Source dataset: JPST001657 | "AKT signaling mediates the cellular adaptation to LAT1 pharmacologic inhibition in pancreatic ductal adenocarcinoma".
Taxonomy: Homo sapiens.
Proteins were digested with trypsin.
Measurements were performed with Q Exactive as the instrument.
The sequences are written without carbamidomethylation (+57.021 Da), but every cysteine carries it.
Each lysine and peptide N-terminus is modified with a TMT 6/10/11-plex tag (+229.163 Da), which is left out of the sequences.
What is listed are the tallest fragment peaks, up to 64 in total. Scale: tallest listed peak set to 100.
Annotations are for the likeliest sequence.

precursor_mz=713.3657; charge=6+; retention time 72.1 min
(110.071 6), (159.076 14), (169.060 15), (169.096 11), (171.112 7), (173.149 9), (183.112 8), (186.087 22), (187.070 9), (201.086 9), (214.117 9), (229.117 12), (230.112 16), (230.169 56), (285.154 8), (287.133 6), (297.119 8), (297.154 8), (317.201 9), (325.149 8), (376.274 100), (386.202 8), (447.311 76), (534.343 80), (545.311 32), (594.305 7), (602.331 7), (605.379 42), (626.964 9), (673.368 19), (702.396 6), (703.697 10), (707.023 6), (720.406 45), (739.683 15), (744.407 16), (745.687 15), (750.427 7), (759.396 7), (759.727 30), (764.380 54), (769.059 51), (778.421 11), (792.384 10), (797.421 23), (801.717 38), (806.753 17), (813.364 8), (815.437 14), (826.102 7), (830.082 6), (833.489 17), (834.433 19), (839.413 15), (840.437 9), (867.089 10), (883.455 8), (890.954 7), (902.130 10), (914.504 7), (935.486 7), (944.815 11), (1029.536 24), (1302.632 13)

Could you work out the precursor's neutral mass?
Subtract 1.00728 from the m/z and multiply the result by 6: 4274.151 Da.

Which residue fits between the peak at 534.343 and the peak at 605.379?
The separation is 71.036, consistent with alanine (A) at residue mass 71.037.

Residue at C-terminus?
The residue is lysine (K).

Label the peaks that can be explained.
  376.274 y1
  447.311 y2
  534.343 y3
  605.379 y4
  720.406 y5
  833.489 y6
  317.201 b1
  545.311 b3
  602.331 b4
  673.368 b5
  744.407 b6
  815.437 b7
  914.504 b8
  1029.536 b9
  1302.632 b12
  813.364 b14^2
  626.964 b16^3
  745.687 b20^3
  801.717 b22^3
  839.413 b23^3
  702.396 y5-H2O
  764.380 b14-H3PO4^2
  890.954 b16-H3PO4^2
  159.076 int. SA
  169.096 int. AP
  171.112 int. AV
  186.087 int. QG
  187.070 int. AD
  201.086 int. AE
  214.117 int. AAA
  229.117 int. LD
  230.112 int. TQ
  285.154 int. GQV
  287.133 int. TQG
  230.169 cleaved tag

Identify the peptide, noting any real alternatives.
SLDGAAAVDSADRS[Phospho]PRPTSAPAITQGQVAEGGVLDASAK
Conf.: 95%

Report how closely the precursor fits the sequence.
Error in ppm: -1.9 (calculated m/z 713.3670).

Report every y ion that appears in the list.
y1, y2, y3, y4, y5 and y6.